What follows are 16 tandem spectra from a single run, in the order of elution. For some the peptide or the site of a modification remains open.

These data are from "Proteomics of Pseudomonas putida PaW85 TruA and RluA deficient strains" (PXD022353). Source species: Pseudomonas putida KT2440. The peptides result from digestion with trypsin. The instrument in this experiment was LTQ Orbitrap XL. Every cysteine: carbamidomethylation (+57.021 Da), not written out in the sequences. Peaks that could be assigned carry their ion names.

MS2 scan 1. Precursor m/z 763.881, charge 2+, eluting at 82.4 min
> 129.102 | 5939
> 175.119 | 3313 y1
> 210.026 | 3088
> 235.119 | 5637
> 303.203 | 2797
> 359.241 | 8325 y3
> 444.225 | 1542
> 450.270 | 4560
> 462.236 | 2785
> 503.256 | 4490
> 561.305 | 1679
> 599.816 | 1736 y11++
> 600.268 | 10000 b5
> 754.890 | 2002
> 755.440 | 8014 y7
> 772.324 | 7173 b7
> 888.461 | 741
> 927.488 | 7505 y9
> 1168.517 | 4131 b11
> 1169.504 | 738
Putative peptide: VNDRN[Deamidated]GDLPADIAR (prob. 75%); else anything else (prob. 25%)

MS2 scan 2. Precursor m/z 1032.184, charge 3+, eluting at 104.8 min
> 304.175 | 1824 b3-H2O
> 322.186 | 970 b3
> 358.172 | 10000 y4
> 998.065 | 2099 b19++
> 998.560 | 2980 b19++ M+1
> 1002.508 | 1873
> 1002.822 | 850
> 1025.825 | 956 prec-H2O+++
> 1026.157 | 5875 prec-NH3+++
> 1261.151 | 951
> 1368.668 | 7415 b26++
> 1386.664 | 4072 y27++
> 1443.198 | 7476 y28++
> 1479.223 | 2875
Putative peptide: HAISTVVPARPVRLPSPTDSEHGDSEPGNA picked at isotope +1 (prob. 60%); else anything else (prob. 40%)

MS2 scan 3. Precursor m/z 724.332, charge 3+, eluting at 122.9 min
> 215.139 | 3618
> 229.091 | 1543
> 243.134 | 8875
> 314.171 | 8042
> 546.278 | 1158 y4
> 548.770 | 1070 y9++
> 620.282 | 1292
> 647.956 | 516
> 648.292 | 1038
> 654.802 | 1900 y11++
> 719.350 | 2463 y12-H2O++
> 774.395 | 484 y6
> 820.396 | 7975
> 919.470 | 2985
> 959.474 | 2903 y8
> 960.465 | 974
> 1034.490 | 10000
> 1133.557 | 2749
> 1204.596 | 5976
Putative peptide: VEGHEYFPDHGQLDGQWR picked at isotope +1 (prob. 90%)
Mods: none
Formula: C97H132N28O30
Matched intensity: 15%

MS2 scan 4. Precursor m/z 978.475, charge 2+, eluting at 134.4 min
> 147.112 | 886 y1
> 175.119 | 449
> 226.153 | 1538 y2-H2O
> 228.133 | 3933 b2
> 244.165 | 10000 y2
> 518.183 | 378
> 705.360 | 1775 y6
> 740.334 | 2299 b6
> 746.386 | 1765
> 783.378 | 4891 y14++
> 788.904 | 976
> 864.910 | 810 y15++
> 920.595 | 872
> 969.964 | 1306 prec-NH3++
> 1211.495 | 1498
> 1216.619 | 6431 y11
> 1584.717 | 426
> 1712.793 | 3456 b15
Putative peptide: LNYPDHPSLVDGQFEPK (prob. 80%); else LNYPDHPSLVDGEFQPK (prob. 10%)

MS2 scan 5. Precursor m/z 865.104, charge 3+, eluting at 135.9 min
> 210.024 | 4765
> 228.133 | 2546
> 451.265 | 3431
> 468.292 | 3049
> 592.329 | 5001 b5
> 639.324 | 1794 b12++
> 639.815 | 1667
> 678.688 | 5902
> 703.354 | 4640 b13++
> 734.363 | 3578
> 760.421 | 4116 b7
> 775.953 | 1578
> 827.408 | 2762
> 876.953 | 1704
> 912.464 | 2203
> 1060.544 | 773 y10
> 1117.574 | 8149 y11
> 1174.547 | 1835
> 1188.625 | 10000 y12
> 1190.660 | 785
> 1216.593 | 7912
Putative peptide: RGIHQPAPSFADQAGGN[Deamidated]DLLETGIK (prob. 75%); else anything else (prob. 25%)

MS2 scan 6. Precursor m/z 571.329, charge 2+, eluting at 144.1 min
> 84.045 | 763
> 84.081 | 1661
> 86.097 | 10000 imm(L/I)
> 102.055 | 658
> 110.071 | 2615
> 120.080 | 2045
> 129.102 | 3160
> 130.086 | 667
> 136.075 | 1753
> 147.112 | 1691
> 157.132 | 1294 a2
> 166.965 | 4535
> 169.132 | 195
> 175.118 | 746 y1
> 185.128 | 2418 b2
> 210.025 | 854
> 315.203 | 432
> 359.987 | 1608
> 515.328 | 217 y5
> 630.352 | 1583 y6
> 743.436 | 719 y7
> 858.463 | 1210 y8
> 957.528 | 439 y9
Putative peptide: LAVDLN[Deamidated]GLVAR (prob. 98%)
Mods: deamidation on N6
Formula: C50H88N14O16
Matched intensity: 45%

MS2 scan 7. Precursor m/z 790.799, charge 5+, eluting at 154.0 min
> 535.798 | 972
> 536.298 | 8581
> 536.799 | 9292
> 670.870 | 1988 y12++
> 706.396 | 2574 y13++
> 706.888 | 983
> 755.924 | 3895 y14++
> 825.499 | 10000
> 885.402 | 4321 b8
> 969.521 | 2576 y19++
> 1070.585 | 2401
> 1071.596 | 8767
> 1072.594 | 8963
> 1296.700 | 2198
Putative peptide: MQFQHAAAPGLGSEQLSEEGAEVAVASAPVRNDQKLGR picked at isotope +1 (prob. 60%); else anything else (prob. 40%)

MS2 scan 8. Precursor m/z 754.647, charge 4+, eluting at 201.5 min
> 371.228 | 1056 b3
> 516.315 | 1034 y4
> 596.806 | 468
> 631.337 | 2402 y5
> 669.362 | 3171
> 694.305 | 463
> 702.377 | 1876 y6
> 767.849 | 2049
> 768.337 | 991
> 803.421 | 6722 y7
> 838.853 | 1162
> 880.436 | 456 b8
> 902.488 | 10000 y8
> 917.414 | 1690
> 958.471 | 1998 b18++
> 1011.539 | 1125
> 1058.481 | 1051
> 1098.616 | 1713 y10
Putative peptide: EKLPDPAELGNAGSFFKNPVVTADLVER picked at isotope +2 (prob. 90%)
Mods: none
Formula: C135H213N35O43
Matched intensity: 69%

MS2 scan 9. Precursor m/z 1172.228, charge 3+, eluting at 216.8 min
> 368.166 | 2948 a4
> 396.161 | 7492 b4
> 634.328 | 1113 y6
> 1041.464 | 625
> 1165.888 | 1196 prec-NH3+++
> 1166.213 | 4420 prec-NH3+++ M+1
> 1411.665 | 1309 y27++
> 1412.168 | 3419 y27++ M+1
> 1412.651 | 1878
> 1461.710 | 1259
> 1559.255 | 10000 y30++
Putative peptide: NSGHPVVGLITEWADATGAVETRDEASDLGGTMR picked at isotope +2 (prob. 60%); else anything else (prob. 40%)

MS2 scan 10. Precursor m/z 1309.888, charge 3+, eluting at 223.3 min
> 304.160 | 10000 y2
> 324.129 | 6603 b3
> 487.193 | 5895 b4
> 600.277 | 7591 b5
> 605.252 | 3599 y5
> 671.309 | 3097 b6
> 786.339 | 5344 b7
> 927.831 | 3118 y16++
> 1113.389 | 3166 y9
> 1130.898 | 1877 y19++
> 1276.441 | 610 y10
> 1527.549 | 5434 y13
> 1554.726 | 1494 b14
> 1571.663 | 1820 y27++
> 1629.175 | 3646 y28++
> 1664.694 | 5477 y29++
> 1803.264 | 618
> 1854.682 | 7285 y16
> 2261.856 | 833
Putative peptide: AHDYIADLADQLN[Deamidated]LIEYNPDDGGHYYDDDEGDER (prob. 45%); else AHDYIADLADQ[Deamidated]LNLIEYNPDDGGHYYDDDEGDER (prob. 35%); else anything else (prob. 20%)

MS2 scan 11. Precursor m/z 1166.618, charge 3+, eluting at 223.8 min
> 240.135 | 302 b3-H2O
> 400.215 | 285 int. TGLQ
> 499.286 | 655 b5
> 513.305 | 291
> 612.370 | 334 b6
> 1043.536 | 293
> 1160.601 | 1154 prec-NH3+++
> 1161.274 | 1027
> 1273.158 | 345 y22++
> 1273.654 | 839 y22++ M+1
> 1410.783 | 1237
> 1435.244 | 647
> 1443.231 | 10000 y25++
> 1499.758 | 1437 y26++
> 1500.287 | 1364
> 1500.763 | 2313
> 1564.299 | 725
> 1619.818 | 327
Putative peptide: VTGLQLPNEPVNAFEREWTLGVRPAYPAMLK picked at isotope +1 (prob. 40%); else VTGLQLPNEPITAFEREWTLGVRPAYPAMLK (prob. 15%); else anything else (prob. 45%)

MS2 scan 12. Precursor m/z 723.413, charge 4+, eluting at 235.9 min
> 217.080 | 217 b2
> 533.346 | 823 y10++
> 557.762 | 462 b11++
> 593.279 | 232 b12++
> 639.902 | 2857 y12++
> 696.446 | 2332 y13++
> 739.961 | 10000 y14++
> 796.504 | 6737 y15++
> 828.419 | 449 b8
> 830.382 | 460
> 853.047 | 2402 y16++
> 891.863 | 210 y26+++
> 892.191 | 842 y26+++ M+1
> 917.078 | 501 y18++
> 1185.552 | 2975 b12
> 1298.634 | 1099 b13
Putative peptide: SEADRLGVNDGALLSLNVAGVALRLPLR picked at isotope +1 (prob. 90%)
Mods: none
Formula: C125H217N39O39
Matched intensity: 99%

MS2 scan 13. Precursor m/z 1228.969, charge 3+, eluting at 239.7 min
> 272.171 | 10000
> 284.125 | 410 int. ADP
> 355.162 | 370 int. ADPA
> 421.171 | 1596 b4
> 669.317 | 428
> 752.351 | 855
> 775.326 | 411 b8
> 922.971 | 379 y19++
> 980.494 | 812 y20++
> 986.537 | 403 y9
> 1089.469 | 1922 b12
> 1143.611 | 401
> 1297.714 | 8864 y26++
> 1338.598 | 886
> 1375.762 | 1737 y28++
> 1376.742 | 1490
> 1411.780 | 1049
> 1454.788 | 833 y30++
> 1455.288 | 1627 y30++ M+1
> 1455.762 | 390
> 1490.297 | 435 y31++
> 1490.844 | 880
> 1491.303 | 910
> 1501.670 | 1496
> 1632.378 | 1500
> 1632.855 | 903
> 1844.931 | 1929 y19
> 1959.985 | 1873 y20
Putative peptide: FSADPADASAGVPLVVLIN[Deamidated]GGSASASEIVAGALQDQKR picked at isotope +2 (prob. 60%); else anything else (prob. 40%)

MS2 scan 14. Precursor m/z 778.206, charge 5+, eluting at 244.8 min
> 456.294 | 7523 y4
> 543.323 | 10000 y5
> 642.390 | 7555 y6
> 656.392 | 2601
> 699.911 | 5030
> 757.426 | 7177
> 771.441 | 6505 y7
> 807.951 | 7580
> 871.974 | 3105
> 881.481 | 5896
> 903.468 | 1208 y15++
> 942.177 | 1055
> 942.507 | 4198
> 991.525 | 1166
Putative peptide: LQVM[Oxidation]IFEELVEHKLEQPHFITEYPFEVSPLAR picked at isotope +2 (prob. 60%); else anything else (prob. 40%)

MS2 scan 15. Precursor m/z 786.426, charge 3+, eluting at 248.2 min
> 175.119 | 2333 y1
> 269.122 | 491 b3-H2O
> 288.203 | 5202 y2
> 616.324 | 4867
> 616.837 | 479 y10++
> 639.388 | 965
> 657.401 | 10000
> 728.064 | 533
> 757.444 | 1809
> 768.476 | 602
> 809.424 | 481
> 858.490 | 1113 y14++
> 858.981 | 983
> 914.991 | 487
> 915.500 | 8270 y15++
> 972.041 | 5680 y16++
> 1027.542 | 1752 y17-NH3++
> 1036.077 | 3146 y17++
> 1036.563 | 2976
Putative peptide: SAQQLNEQLLGLLRDQFN[Deamidated]LR (prob. 85%); else anything else (prob. 15%)
Mods: deamidation on N18
Formula: C102H169N31O33
Matched intensity: 55%

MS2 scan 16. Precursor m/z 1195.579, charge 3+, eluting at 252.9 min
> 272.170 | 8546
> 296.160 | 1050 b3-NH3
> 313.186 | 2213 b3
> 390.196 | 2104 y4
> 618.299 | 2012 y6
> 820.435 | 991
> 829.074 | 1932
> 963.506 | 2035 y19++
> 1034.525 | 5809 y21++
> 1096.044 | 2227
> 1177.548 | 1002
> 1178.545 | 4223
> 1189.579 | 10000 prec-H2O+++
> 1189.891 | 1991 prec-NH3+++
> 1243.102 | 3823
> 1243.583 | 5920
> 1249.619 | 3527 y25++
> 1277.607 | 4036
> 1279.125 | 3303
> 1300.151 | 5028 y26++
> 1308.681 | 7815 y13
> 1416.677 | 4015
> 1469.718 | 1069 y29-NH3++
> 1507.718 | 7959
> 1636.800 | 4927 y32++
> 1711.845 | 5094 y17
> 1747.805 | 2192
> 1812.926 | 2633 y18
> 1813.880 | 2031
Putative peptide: QAIDSDNNQTGQ[Deamidated]MLAALTGFAQGTFASKVEVAGDK (prob. 80%); else anything else (prob. 20%)